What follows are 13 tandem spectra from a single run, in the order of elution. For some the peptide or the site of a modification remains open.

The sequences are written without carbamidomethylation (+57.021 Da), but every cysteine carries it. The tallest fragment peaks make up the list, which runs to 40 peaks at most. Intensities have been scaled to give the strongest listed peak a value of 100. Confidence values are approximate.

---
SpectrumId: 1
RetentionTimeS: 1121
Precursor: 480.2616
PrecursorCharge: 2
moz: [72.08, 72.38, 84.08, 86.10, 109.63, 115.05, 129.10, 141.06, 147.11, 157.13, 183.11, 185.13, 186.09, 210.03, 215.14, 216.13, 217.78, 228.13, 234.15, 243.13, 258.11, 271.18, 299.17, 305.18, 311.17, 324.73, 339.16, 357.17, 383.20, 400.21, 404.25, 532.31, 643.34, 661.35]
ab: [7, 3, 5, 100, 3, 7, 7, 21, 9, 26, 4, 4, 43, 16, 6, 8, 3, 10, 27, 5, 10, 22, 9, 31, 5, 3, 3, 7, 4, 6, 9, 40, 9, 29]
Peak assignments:
147.11 y1 +K
234.15 y2 +S
305.18 y3 +A
404.25 y4 +V
532.31 y6 +GA
661.35 y7 +E
115.05 b2 +GG
186.09 b3 +A
299.17 b4 +I
129.10 y1-18
216.13 y2-18
643.34 y7-18
271.18 a4
157.13 AI-28 internal
185.13 AI internal
215.14 IE-28 internal
228.13 GAV internal
243.13 IE internal
258.11 EGA internal
357.17 EGAV internal
72.08 V immonium
84.08 K-17 immonium
86.10 L/I immonium
First choice: GGAIEGAVASK (99%)
PTMs: none
Elemental formula: C40H70N12O15
Share of listed intensity explained: 86%
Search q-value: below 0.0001

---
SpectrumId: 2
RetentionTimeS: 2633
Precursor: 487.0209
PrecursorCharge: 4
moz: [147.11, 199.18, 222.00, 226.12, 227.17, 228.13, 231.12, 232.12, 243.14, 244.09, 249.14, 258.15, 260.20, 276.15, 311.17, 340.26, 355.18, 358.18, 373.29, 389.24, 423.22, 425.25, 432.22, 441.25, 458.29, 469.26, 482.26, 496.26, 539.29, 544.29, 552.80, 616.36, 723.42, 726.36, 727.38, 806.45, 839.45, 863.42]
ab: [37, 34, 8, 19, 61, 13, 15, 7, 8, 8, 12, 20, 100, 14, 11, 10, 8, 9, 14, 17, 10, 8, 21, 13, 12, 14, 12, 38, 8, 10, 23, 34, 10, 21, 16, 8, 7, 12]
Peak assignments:
147.11 y1 +K
276.15 y2 +E
389.24 y3 +I
616.36 y6 +GGI
496.26 b8^2+
552.80 b9^2+ +L
258.15 y2-18
423.22 b7-17^2+
228.13 GGI internal
First choice: KHQRPTNELPQGGIIEK (90%)
PTMs: none
Elemental formula: C84H141N27O26
Share of listed intensity explained: 29%
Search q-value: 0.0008

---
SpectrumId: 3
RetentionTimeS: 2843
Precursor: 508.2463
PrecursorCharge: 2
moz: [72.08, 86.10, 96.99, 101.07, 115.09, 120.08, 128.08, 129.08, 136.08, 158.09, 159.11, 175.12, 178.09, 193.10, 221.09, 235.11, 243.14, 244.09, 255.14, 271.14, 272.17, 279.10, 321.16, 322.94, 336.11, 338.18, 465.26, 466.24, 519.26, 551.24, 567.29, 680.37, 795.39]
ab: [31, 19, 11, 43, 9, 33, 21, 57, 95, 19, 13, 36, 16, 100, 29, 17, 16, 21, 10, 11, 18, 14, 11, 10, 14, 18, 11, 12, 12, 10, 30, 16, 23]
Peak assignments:
175.12 y1 +R
338.18 y2 +Y
466.24 y3 +Q
567.29 y4 +T
680.37 y5 +L
795.39 y6 +D
221.09 b2 +GY
336.11 b3 +D
158.09 y1-17
321.16 y2-17
193.10 a2
86.10 L/I immonium
136.08 Y immonium
First choice: GYDLTQYR (99%)
PTMs: none
Elemental formula: C45H66N12O15
Share of listed intensity explained: 52%
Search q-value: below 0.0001

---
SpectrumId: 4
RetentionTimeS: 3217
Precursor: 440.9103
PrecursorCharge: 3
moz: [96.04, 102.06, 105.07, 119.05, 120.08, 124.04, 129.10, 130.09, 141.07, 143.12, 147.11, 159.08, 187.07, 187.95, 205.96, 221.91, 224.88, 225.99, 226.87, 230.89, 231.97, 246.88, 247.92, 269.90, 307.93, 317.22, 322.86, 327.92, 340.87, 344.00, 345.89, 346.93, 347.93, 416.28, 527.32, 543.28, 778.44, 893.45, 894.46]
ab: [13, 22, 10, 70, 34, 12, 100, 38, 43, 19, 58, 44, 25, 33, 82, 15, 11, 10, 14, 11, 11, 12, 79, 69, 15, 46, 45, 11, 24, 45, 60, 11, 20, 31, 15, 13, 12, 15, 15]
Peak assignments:
147.11 y1 +K
317.22 y3 +GI
416.28 y4 +V
778.44 y7 +FSQ
187.07 b2 +GE
543.28 b5 +IKD
129.10 y1-18
130.09 y1-17
527.32 y5-17
159.08 a2
102.06 E immonium
120.08 F immonium
First choice: GEIKDFSQVGIK (90%)
PTMs: none
Elemental formula: C59H97N15O19
Share of listed intensity explained: 36%
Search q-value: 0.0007

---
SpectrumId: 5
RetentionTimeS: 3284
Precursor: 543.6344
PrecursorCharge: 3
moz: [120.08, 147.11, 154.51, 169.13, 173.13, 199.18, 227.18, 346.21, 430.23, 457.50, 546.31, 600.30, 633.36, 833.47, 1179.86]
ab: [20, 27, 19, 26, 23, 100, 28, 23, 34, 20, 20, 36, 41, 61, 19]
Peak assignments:
147.11 y1 +K
346.21 y3 +AQ
633.36 y6 +SSI
833.47 y8 +TV
227.18 b2 +II
600.30 b6
199.18 a2
First choice: IISGDNPVTVSSIAQK (45%) / IISGDNPVTVSSLAQK (45%)

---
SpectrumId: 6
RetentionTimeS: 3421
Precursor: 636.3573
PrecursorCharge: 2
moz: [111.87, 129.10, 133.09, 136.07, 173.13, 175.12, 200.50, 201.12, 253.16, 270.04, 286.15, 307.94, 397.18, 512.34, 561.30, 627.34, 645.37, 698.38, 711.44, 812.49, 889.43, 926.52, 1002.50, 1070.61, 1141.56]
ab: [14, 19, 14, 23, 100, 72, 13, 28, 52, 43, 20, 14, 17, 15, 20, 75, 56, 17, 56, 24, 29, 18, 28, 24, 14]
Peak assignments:
175.12 y1 +R
645.37 y6
889.43 y8 +ED
1002.50 y9 +I
627.34 b5
698.38 b6 +A
253.16 b2-17
First choice: LRIEDALNATR (90%)
PTMs: none
Elemental formula: C53H94N18O18
Share of listed intensity explained: 41%
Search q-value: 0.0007

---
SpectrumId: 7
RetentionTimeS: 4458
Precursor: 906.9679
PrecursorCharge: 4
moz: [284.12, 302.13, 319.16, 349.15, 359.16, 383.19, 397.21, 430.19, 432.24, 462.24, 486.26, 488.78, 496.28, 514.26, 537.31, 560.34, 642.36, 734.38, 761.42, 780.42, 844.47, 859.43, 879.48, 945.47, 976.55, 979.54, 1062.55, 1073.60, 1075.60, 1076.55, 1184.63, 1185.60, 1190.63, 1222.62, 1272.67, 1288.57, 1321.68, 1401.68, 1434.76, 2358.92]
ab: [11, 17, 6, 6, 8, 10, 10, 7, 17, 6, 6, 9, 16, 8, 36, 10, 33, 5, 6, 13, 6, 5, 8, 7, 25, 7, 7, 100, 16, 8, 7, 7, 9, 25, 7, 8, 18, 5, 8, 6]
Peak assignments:
432.24 y4
560.34 y5 +K
780.42 y7 +GY
879.48 y8 +V
976.55 y9 +P
488.78 y9^2+
1073.60 y10 +P
537.31 y10^2+
1272.67 y12 +AQ
302.13 b3 +TEA
430.19 b4 +Q
1184.63 y11-17
284.12 b3-18
359.16 TGEA internal
642.36 PPVGYK internal
First choice: TEAQTGEAIFSNIKPGTYTLTEAQPPVGYKPSTK (90%)
PTMs: none
Elemental formula: C162H254N40O54
Share of listed intensity explained: 58%
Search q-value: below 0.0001

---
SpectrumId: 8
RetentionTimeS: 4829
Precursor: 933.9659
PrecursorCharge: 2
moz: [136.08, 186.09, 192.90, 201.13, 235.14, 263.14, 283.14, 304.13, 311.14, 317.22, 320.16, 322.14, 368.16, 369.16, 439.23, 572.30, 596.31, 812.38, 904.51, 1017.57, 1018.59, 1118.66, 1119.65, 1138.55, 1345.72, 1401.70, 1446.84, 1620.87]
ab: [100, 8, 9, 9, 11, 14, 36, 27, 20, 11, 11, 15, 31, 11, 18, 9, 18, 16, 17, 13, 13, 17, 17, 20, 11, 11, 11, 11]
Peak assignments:
596.31 y5
812.38 y7 +TD
311.14 b2 +YF
368.16 b3 +G
283.14 a2
235.14 VY-28 internal
263.14 VY internal
136.08 Y immonium
First choice: YFGVYVLNVTDNSTFK (90%)
PTMs: none
Elemental formula: C88H127N19O26
Share of listed intensity explained: 48%
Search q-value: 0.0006

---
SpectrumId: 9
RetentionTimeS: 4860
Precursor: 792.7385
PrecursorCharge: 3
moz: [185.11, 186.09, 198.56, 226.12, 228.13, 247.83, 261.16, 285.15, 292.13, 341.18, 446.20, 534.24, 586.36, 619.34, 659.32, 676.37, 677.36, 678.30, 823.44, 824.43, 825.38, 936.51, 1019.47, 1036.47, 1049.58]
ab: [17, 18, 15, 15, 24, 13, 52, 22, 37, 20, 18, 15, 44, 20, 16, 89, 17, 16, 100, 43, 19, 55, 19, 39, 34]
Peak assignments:
261.16 y2 +NK
619.34 y6
676.37 y7 +G
823.44 y8 +F
936.51 y9 +I
1049.58 y10 +I
228.13 b2 +VQ
285.15 b3 +G
1036.47 b10
1019.47 b10-17
292.13 QY internal
First choice: VQGAFFNSGQYQIIFGTGTVNK (90%)
PTMs: none
Elemental formula: C109H162N28O32
Share of listed intensity explained: 63%
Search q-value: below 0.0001

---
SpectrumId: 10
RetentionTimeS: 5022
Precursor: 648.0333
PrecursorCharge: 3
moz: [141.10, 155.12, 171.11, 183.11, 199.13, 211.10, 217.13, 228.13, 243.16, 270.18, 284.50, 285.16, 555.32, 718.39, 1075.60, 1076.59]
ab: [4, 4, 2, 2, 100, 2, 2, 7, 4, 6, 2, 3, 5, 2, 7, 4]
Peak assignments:
718.39 y6
1075.60 y9 +PFL
228.13 b2 +NI
285.16 b3 +G
211.10 b2-17
First choice: NIGLVLQEPFLYHGTIK (90%)
PTMs: none
Elemental formula: C92H144N22O24
Share of listed intensity explained: 13%
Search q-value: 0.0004

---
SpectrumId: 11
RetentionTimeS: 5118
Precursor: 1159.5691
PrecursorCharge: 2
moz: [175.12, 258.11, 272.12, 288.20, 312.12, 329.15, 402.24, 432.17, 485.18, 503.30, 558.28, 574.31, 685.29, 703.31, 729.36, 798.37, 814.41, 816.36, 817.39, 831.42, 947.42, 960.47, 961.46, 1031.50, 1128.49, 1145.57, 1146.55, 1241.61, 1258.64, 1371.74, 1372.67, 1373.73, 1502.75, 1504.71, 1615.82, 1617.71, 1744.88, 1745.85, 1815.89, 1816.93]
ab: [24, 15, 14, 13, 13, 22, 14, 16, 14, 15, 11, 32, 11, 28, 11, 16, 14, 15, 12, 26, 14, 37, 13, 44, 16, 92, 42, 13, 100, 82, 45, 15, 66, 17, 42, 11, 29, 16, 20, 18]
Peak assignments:
175.12 y1 +R
288.20 y2 +L
402.24 y3 +N
503.30 y4 +T
831.42 y7 +QEA
960.47 y8 +E
1031.50 y9 +A
1145.57 y10 +N
1258.64 y11 +L
1371.74 y12 +L
1502.75 y13 +M
1615.82 y14 +L
1744.88 y15 +E
1815.89 y16 +A
432.17 b4
816.36 b8
947.42 b9 +M
814.41 y7-17
1241.61 y11-17
685.29 b7-18
798.37 b8-18
258.11 QE internal
272.12 EAA internal
329.15 QEA internal
First choice: SSQEAAELMLLNAEQEATNLR (99%)
PTMs: none
Elemental formula: C95H160N28O37S
Share of listed intensity explained: 71%
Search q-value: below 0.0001

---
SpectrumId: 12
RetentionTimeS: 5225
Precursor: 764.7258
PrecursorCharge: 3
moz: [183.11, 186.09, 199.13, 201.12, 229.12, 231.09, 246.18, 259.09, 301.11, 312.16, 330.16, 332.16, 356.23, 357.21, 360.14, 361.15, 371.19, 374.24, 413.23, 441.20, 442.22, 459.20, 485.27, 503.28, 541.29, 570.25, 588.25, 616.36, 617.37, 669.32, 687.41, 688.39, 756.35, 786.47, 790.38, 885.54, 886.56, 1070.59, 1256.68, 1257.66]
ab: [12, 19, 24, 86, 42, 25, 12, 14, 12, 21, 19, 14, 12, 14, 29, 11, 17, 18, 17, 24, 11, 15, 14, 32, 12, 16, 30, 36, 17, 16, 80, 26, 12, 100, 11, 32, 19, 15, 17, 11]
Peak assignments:
246.18 y2 +VK
374.24 y3 +Q
503.28 y4 +E
616.36 y5 +L
687.41 y6 +A
786.47 y7 +V
885.54 y8 +V
1256.68 y12
229.12 b2 +DL
330.16 b3 +T
459.20 b4 +E
588.25 b5 +E
356.23 y3-18
357.21 y3-17
485.27 y4-18
312.16 b3-18
441.20 b4-18
669.32 b6-18
201.12 a2
186.09 GQ internal
259.09 EE internal
301.11 DGQ internal
360.14 TEE internal
371.19 LEQ internal
First choice: DLTEEVYSVADGQVVALEQVK (99%)
PTMs: none
Elemental formula: C100H162N24O37
Share of listed intensity explained: 74%
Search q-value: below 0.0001

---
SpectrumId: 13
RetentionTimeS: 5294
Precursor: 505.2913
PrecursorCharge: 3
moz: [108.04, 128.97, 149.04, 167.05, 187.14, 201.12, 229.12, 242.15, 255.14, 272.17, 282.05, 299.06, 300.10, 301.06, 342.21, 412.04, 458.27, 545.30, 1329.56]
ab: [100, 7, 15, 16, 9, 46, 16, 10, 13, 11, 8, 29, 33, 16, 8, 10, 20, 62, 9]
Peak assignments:
272.17 y2 +PR
458.27 y4 +SV
545.30 y5 +S
255.14 y2-17
201.12 a2
242.15 LQ internal
First choice: DLLQLATTLSSVPR (90%)
PTMs: none
Elemental formula: C66H116N18O22
Share of listed intensity explained: 37%
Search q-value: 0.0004

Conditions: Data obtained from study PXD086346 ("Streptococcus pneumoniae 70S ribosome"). The sample was taken from Streptococcus pneumoniae TIGR4. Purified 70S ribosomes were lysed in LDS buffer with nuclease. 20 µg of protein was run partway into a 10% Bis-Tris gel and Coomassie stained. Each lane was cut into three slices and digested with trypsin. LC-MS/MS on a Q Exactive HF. The proteins underwent trypsin digestion. The mass spectrometer used for acquisition was Q Exactive HF.